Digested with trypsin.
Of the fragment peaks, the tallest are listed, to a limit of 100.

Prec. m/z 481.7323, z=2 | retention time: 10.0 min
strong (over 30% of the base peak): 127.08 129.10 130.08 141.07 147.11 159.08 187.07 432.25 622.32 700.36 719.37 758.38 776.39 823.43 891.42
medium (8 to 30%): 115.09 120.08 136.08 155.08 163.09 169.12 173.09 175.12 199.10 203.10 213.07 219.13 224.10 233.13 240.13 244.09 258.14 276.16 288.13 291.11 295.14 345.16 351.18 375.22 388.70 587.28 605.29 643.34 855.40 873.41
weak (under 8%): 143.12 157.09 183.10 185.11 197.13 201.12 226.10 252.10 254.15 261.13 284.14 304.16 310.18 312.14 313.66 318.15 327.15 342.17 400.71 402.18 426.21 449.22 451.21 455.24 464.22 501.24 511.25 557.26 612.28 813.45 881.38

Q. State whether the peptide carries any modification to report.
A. Yes, this peptide carries oxidation to kynurenine on W5.

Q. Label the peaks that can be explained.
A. 147.11 y1, 155.08 GP internal, 159.08 a2, 187.07 b2, 244.09 b3, 258.14 y2-H2O, 276.16 y2, 288.13 PW[+3.9949] internal, 345.16 GPW[+3.9949] internal, 351.18 y6-H2O^2, 375.22 y3, 388.70 y7^2, 402.18 GPW[+3.9949]G internal, 432.25 y4, 605.29 y5-NH3, 622.32 y5, 719.37 y6, 758.38 y7-H2O, 776.39 y7, 873.41 y8-H2O, 891.42 y8

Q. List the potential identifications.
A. {"ADGPW[+3.9949]GVEK": "high, 90%"}